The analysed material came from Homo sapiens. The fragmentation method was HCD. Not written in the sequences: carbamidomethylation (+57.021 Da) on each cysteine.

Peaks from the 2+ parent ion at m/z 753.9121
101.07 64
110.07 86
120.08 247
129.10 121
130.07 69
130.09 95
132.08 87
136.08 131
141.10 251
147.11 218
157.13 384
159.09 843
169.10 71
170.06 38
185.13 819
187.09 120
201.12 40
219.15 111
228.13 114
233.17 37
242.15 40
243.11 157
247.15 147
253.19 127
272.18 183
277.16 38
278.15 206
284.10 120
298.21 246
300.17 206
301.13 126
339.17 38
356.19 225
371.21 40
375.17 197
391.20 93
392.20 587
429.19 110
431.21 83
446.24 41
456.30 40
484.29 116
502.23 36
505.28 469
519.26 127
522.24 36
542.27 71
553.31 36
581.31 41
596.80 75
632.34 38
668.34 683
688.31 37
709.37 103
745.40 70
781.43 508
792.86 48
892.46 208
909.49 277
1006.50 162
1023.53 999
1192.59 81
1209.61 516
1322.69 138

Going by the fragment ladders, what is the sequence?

The precursor sits at m/z 753.9121 with charge 2+, so the neutral mass is 1505.810 Da.

From the C-terminus, the y series, with water plus one proton (19.018) as its origin:
y1 147.11: +128.09 = K
y2 278.15: +131.04 = M
y3 392.20: +114.05 = N
y4 505.28: +113.08 = L/I
y5 668.34: +163.06 = Y
y6 781.43: +113.09 = L/I
y7 909.49: +128.06 = Q
y8 1023.53: +114.04 = N
y9 1209.61: +186.08 = W
y10 1322.69: +113.08 = L/I
Interval from the last y ion to the full peptide (MH+): 184.13 = perhaps A + L/I (order unknown)

From a start of one proton (1.007), the b ions read from the N-terminal end:
b2 185.13: +184.12 = perhaps A + L/I (order unknown)
b3 298.21: +113.08 = L/I
b4 484.29: +186.08 = W

So far the sequence reads <gap 184.12>LWNQLYLNMK, with masses in place of the unread parts. L stands for leucine or isoleucine, which have the same mass.

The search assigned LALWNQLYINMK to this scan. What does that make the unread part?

The gap of 184.12 is LA, calculated 184.121.
Total: 1505.806 Da calculated, 1505.810 Da from the precursor.

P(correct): 99%
Annotation: 1023.53 (y8), 159.09 (imm. W), 185.13 (b2), 668.34 (y5), 392.20 (y3), 1209.61 (y9), 781.43 (y6), 505.28 (y4), 157.13 (a2), 909.49 (y7), 298.21 (b3), 356.19 (internal NQL), 147.11 (y1), 892.46 (y7-NH3), 300.17 (internal LW), 278.15 (y2), 375.17 (y3-NH3), 272.18 (internal LW-CO), 1006.50 (y8-NH3), 243.11 (internal NQ), 1322.69 (y10), 136.08 (imm. Y), 519.26 (internal NQLY), 301.13 (internal WN), 129.10 (y1-H2O), 484.29 (b4), 228.13 (internal IN), 429.19 (internal WNQ), 709.37 (b6-NH3), 130.09 (y1-NH3), 391.20 (internal YIN), 1192.59 (y9-NH3), 596.80 (y9-NH3 2+), 542.27 (internal LWNQ), 745.40 (parent-NH3 2+), 101.07 (imm. Q), 581.31 (b5-NH3), 456.30 (a4), 242.15 (internal QL), 371.21 (internal ALW), 277.16 (internal LY), 522.24 (internal YINM)